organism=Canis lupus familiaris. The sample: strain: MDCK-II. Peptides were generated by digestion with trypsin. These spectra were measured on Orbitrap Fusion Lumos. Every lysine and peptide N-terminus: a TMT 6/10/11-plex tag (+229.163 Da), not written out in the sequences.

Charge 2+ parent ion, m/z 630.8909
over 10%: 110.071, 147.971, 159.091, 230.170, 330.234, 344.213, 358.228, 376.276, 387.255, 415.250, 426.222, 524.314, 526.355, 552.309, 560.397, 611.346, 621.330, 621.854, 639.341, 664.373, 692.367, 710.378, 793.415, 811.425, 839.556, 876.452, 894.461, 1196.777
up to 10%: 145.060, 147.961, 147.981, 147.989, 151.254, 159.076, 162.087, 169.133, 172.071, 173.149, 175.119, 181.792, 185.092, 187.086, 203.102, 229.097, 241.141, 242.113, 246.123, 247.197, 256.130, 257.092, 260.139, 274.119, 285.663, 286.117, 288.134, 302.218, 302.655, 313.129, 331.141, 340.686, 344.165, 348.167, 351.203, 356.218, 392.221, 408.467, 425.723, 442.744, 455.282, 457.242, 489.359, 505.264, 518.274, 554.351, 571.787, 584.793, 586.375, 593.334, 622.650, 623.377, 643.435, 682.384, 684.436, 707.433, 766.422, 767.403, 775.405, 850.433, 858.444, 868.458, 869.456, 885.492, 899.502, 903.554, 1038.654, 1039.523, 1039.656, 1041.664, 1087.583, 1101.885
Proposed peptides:
  QPVM[Oxidation]AIK - 0.90
Mods: oxidation on M4
Explained intensity: 19%
Bonds covered: 6 of 6
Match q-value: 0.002
Protein: Replication protein A subunit (RPA1, A0A8P0TI45)
Location: 381-387
Protein's organism: Canis lupus
Order taken from the database: none
Identified fragments: [(230.170, "whole tag"), (330.234, "a1"), (358.228, "b1"), (376.276, "y1"), (455.282, "b2"), (489.359, "y2"), (526.355, "a3"), (554.351, "b3"), (560.397, "y3"), (643.435, "y4-CH4SO"), (707.433, "y4"), (839.556, "y6-CH4SO"), (903.554, "y6")]